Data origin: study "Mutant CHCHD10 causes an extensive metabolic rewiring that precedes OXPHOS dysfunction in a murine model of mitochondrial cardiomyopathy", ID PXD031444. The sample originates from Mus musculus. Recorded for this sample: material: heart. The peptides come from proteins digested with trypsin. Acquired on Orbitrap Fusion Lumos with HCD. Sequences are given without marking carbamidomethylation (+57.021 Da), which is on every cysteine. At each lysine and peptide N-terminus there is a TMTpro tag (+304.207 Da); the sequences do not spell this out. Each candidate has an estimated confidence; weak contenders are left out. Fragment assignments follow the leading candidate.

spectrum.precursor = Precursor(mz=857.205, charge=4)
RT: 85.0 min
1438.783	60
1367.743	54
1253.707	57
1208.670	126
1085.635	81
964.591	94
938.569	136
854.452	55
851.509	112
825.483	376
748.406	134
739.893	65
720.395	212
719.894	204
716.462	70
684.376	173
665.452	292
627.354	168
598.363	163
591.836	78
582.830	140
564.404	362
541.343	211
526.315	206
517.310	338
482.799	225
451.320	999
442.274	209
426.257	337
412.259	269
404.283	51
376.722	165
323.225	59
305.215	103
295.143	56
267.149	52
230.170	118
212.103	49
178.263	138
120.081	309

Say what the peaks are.
| m/z | ion |
|---|---|
| 451.320 | y1 |
| 825.483 | y4 |
| 564.404 | y2 |
| 517.310 | b8-18(2+) |
| 426.257 | b6(2+) |
| 120.081 | imm F |
| 665.452 | y3 |
| 482.799 | b7(2+) |
| 720.395 | b12(2+) iso1 |
| 541.343 | b2 |
| 442.274 | b1 |
| 526.315 | b8(2+) |
| 719.894 | b12(2+) |
| 684.376 | b11(2+) |
| 627.354 | b10(2+) |
| 376.722 | b5(2+) |
| 598.363 | b3 |
| 582.830 | b9-18(2+) |
| 938.569 | y5 |
| 748.406 | b13(2+) |
| 851.509 | b6 |
| 305.215 | whole tag |
| 964.591 | b7 |
| 1085.635 | y6 |
| 591.836 | b9(2+) |
| 739.893 | b13-17(2+) |
| 1438.783 | b12 |
| 1253.707 | b10 |
| 295.143 | int(FF) |
| 1367.743 | b11 |
| 267.149 | int(FF-28) |
| 212.103 | int(PN) |

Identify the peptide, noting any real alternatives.
HVGPGVLSMANAGPNTNGSQFFICTIK
Confidence: very strong

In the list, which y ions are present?
y1, y2, y3, y4, y5 and y6.

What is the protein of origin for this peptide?
Peptidyl-prolyl cis-trans isomerase F, mitochondrial (Ppif, Q99KR7), residues 133 to 159.

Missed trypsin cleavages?
Missed sites: 0.

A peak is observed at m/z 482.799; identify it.
What appears at m/z 482.799 is b7(2+), namely the first 7 residues (HVGPGVL), charge 2+.